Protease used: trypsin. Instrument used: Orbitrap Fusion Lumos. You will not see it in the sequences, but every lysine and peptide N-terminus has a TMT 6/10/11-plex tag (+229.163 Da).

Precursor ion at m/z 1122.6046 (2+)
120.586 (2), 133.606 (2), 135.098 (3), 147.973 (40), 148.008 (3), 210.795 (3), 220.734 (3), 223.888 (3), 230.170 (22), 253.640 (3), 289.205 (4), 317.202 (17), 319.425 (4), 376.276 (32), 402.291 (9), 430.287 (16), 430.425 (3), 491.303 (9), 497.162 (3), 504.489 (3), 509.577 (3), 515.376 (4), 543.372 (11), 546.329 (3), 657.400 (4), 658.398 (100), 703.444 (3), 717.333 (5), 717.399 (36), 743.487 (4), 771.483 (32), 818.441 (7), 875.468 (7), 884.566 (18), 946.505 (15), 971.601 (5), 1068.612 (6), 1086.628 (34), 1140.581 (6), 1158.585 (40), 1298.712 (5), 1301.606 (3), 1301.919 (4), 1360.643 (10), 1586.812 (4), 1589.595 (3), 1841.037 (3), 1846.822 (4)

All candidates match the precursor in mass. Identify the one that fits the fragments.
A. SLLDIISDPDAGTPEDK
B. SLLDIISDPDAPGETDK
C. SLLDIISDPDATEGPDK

Choice A (SLLDIISDPDAGTPEDK).

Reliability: high
Ions assigned:
376.28  y1
491.30  y2
717.40  y4
818.44  y5
875.47  y6
946.51  y7
1158.59  y9
1360.64  y11
1586.81  y13
317.20  b1
430.29  b2
543.37  b3
658.40  b4
771.48  b5
884.57  b6
971.60  b7
1086.63  b8
1298.71  b10
1140.58  y9-H2O
1068.61  b8-H2O
289.21  a1
402.29  a2
515.38  a3
743.49  a5
230.17  intact tag